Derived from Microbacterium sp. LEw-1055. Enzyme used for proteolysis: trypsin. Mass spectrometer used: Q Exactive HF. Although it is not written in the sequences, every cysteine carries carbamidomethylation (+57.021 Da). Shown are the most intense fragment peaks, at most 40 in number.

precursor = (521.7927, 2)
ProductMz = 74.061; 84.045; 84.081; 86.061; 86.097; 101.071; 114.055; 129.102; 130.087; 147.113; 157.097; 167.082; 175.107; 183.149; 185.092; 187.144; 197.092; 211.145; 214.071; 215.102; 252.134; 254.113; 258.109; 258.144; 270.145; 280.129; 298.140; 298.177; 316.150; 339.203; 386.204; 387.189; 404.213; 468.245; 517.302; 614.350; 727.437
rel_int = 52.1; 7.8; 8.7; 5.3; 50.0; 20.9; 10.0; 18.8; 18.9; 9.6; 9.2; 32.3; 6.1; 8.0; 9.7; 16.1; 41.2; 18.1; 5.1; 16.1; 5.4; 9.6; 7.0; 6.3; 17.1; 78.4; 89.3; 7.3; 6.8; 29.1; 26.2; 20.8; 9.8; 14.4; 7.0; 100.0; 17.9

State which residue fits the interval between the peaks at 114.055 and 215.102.
The residue mass of threonine (T) is 101.048, which matches the gap of 101.047.

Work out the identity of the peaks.
614.350 y5, 298.140 b3-H2O, 74.061 imm T, 86.097 imm L/I, 197.092 b2-H2O, 339.203 internal-PLQ, 386.204 y3-H2O, 101.071 imm Q, 387.189 y3-NH3, 130.087 y1-NH3, 129.102 y1-H2O, 211.145 internal-LP, 727.437 y6, 215.102 b2, 468.245 internal-PLQE, 114.055 b1, 404.213 y3, 147.113 y1, 84.081 imm K-NH3, 183.149 internal-LP-CO, 84.045 imm E-H2O, 258.109 internal-QE, 517.302 y4, 316.150 b3, 258.144 y2-H2O, 86.061 a1

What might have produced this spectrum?
[+42.0106]-ATTLPLQEK
ID confidence: 0.99